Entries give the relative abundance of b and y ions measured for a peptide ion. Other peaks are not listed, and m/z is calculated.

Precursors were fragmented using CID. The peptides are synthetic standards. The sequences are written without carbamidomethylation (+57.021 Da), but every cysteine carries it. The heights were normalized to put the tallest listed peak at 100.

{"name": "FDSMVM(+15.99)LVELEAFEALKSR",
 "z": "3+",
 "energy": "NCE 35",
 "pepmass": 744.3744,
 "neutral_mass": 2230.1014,
 "data": {"252.169": [1, "y4++"], "262.151": [2, "y2"], "263.103": [11, "b2"], "287.687": [1, "y5++"], "350.135": [4, "b3"], "390.246": [1, "y3"], "425.743": [1, "y7++"], "461.261": [1, "y8++"], "481.175": [2, "b4"], "503.330": [2, "y4"], "574.367": [2, "y5"], "580.244": [5, "b5"], "582.325": [3, "y10++"], "646.846": [8, "y11++"], "696.380": [15, "y12++"], "703.410": [1, "y6"], "727.279": [13, "b6"], "752.922": [4, "y13++"], "826.440": [59, "y14++"], "840.363": [3, "b7"], "850.478": [1, "y7"], "875.974": [69, "y15++"], "921.515": [3, "y8"], "939.431": [1, "b8"], "941.494": [29, "y16++"], "985.010": [100, "y17++"], "985.486": [100, "b17++"], "1050.558": [2, "y9"], "1163.642": [1, "y10"], "1292.684": [1, "y11"], "1310.601": [1, "b11"], "1381.638": [1, "b12"], "1528.706": [1, "b13"], "1728.786": [1, "b15"]}}

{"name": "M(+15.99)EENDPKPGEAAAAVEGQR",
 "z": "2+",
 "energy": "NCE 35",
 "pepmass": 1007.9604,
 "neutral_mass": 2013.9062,
 "data": {"303.178": [1, "y2"], "360.199": [1, "y3"], "406.128": [2, "b3"], "489.242": [1, "y4"], "501.254": [1, "y10++"], "520.171": [1, "b4"], "572.235": [1, "b10++"], "578.291": [3, "y12++"], "588.310": [1, "y5"], "635.198": [34, "b5"], "642.339": [1, "y13++"], "643.272": [1, "b12++"], "659.347": [2, "y6"], "678.790": [1, "b13++"], "690.865": [18, "y14++"], "714.309": [1, "b14++"], "730.384": [2, "y7"], "732.250": [1, "b6"], "748.379": [1, "y15++"], "763.843": [1, "b15++"], "801.421": [2, "y8"], "805.400": [1, "y16++"], "856.875": [1, "b17++"], "860.345": [2, "b7"], "869.921": [2, "y17++"], "872.458": [3, "y9"], "934.443": [1, "y18++"], "957.398": [1, "b8"], "1001.501": [1, "y10"], "1014.420": [1, "b9"], "1058.522": [1, "y11"], "1143.462": [1, "b10"], "1155.575": [18, "y12"], "1214.499": [1, "b11"], "1283.670": [1, "y13"], "1285.536": [1, "b12"], "1356.574": [1, "b13"], "1380.723": [100, "y14"], "1427.611": [1, "b14"], "1495.750": [1, "y15"], "1526.679": [1, "b15"], "1655.722": [1, "b16"], "1840.802": [1, "b18"]}}

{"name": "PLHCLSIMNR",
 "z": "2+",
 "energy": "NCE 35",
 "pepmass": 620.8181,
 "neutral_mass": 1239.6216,
 "data": {"175.119": [2, "y1"], "211.144": [1, "b2"], "289.162": [2, "y2"], "311.163": [1, "b5++"], "348.203": [6, "b3"], "354.679": [1, "b6++"], "367.205": [2, "y6++"], "411.221": [2, "b7++"], "420.202": [8, "y3"], "447.220": [1, "y7++"], "508.234": [6, "b4"], "515.750": [100, "y8++"], "533.286": [8, "y4"], "572.292": [11, "y9++"], "708.350": [4, "b6"], "733.403": [17, "y6"], "821.434": [3, "b7"], "893.433": [33, "y7"], "952.474": [2, "b8"], "1030.492": [10, "y8"], "1066.517": [3, "b9"], "1143.576": [1, "y9"]}}

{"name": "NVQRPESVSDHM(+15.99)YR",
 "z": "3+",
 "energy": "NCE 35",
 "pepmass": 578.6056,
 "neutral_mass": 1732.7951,
 "data": {"175.119": [4, "y1"], "214.119": [4, "b2"], "243.112": [2, "y3++"], "298.169": [1, "b5++"], "311.642": [21, "y4++"], "338.182": [5, "y2"], "342.177": [1, "b3"], "369.155": [2, "y5++"], "406.206": [5, "b7++"], "412.671": [31, "y6++"], "455.741": [4, "b8++"], "462.206": [6, "y7++"], "485.218": [12, "y3"], "498.278": [5, "b4"], "499.257": [7, "b9++"], "505.722": [10, "y8++"], "570.243": [32, "y9++"], "618.769": [5, "y10++"], "622.277": [19, "y4"], "625.300": [3, "b11++"], "696.820": [16, "y11++"], "724.374": [10, "b6"], "737.304": [12, "y5"], "760.849": [100, "y12++"], "811.406": [9, "b7"], "824.336": [34, "y6"], "910.474": [7, "b8"], "923.404": [1, "y7"], "997.506": [2, "b9"], "1010.436": [6, "y8"], "1112.533": [9, "b10"], "1139.479": [1, "y9"], "1236.531": [1, "y10"]}}

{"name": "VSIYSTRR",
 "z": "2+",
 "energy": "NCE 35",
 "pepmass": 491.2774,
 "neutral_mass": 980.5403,
 "data": {"175.119": [59, "y1"], "187.108": [16, "b2"], "260.154": [13, "y4++"], "300.192": [7, "b3"], "331.220": [6, "y2"], "341.685": [29, "y5++"], "398.227": [72, "y6++"], "432.268": [23, "y3"], "441.743": [95, "y7++"], "463.255": [6, "b4"], "519.300": [33, "y4"], "550.287": [1, "b5"], "651.335": [1, "b6"], "682.363": [41, "y5"], "795.447": [8, "y6"], "807.436": [100, "b7"], "882.479": [4, "y7"]}}

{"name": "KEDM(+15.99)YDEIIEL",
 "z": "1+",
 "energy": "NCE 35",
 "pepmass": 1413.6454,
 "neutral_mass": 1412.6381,
 "data": {"487.313": [1, "y4"], "520.207": [2, "b4"], "616.355": [2, "y5"], "683.271": [6, "b5"], "731.382": [1, "y6"], "798.297": [29, "b6"], "894.445": [5, "y7"], "927.340": [12, "b7"], "1040.424": [40, "b8"], "1041.481": [100, "y8"], "1153.508": [36, "b9"], "1156.508": [2, "y9"], "1282.551": [17, "b10"], "1285.550": [2, "y10"]}}

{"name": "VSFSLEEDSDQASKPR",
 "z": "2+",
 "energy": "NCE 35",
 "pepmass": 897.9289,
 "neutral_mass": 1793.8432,
 "data": {"272.172": [20, "y2"], "334.176": [4, "b3"], "400.267": [18, "y3"], "421.208": [3, "b4"], "487.299": [28, "y4"], "502.244": [2, "y9++"], "534.292": [4, "b5"], "558.336": [28, "y5"], "566.765": [2, "y10++"], "631.286": [8, "y11++"], "663.335": [7, "b6"], "686.394": [99, "y6"], "687.828": [35, "y12++"], "731.344": [43, "y13++"], "762.347": [1, "b14++"], "792.377": [6, "b7"], "801.421": [22, "y7"], "804.879": [74, "y14++"], "848.395": [39, "y15++"], "888.453": [100, "y8"], "907.404": [10, "b8"], "994.436": [2, "b9"], "1003.480": [73, "y9"], "1109.463": [28, "b10"], "1132.523": [84, "y10"], "1237.522": [7, "b11"], "1261.566": [80, "y11"], "1308.559": [12, "b12"], "1374.650": [18, "y12"], "1395.591": [5, "b13"], "1461.682": [12, "y13"], "1523.686": [12, "b14"], "1608.750": [2, "y14"], "1620.739": [2, "b15"], "1695.782": [1, "y15"]}}

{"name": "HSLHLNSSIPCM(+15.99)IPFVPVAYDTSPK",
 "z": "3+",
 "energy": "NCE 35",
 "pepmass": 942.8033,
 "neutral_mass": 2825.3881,
 "data": {"331.198": [1, "y3"], "338.182": [1, "b3"], "355.671": [1, "y6++"], "391.190": [1, "y7++"], "395.204": [1, "b7++"], "432.245": [3, "y4"], "475.241": [1, "b4"], "489.251": [1, "y9++"], "495.262": [2, "b9++"], "538.785": [1, "y10++"], "547.272": [1, "y5"], "588.325": [2, "b5"], "612.319": [1, "y11++"], "623.803": [2, "b11++"], "660.845": [12, "y12++"], "697.321": [22, "b12++"], "702.368": [4, "b6"], "710.336": [2, "y6"], "717.387": [2, "y13++"], "753.863": [71, "b13++"], "781.373": [4, "y7"], "789.400": [2, "b7"], "802.390": [4, "b14++"], "870.920": [5, "y15++"], "875.924": [6, "b15++"], "876.432": [9, "b8"], "880.441": [6, "y8"], "919.447": [100, "y16++"], "925.458": [67, "b16++"], "973.984": [2, "b17++"], "975.989": [1, "y17++"], "977.494": [37, "y9"], "989.516": [53, "b9"], "1019.505": [2, "y18++"], "1023.519": [5, "b18++"], "1059.037": [2, "b19++"], "1076.562": [6, "y10"], "1086.569": [1, "b10"], "1120.042": [1, "y20++"], "1140.569": [2, "b20++"], "1176.584": [1, "y21++"], "1223.631": [3, "y11"], "1246.600": [1, "b11"], "1248.606": [2, "b22++"], "1292.122": [2, "b23++"], "1301.656": [3, "y23++"], "1320.683": [87, "y12"], "1345.172": [1, "y24++"], "1393.635": [2, "b12"], "1433.767": [4, "y13"], "1506.719": [10, "b13"], "1740.833": [1, "y15"], "1837.886": [1, "y16"], "1849.909": [1, "b16"]}}

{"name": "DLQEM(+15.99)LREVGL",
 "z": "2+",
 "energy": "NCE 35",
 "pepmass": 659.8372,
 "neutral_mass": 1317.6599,
 "data": {"189.123": [3, "y2"], "229.118": [2, "b2"], "287.171": [1, "y5++"], "288.192": [4, "y3"], "357.177": [3, "b3"], "417.231": [4, "y7++"], "417.234": [4, "y4"], "451.724": [4, "b7++"], "486.219": [2, "b4"], "516.245": [40, "b8++"], "545.782": [20, "y9++"], "565.779": [100, "b9++"], "573.336": [18, "y5"], "594.290": [67, "b10++"], "602.324": [3, "y10++"], "633.255": [7, "b5"], "686.420": [8, "y6"], "746.339": [13, "b6"], "833.455": [5, "y7"], "902.440": [16, "b7"], "962.498": [10, "y8"], "1031.483": [38, "b8"], "1090.556": [2, "y9"], "1130.551": [38, "b9"], "1187.573": [4, "b10"]}}

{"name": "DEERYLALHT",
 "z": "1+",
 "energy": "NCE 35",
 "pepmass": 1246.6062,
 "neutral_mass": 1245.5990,
 "data": {"370.208": [1, "y3"], "374.119": [1, "b3"], "441.246": [1, "y4"], "530.221": [5, "b4"], "554.330": [1, "y5"], "693.284": [3, "b5"], "717.393": [3, "y6"], "806.368": [4, "b6"], "873.494": [35, "y7"], "877.405": [9, "b7"], "990.489": [15, "b8"], "1002.537": [100, "y8"], "1127.548": [86, "b9"], "1131.579": [96, "y9"]}}

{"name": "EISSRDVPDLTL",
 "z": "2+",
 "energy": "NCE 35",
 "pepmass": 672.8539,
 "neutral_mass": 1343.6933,
 "data": {"233.150": [7, "y2"], "243.134": [1, "b2"], "330.166": [1, "b3"], "346.234": [3, "y3"], "394.201": [1, "b7++"], "417.198": [1, "b4"], "461.261": [2, "y4"], "500.241": [4, "b9++"], "508.275": [1, "y9++"], "551.791": [3, "y10++"], "556.783": [12, "b10++"], "558.313": [100, "y5"], "573.299": [2, "b5"], "607.307": [47, "b11++"], "657.382": [4, "y6"], "688.326": [3, "b6"], "772.409": [2, "y7"], "787.394": [77, "b7"], "884.447": [1, "b8"], "928.510": [1, "y8"], "999.474": [3, "b9"], "1015.542": [1, "y9"], "1102.574": [5, "y10"], "1112.558": [18, "b10"], "1213.606": [1, "b11"], "1215.658": [2, "y11"]}}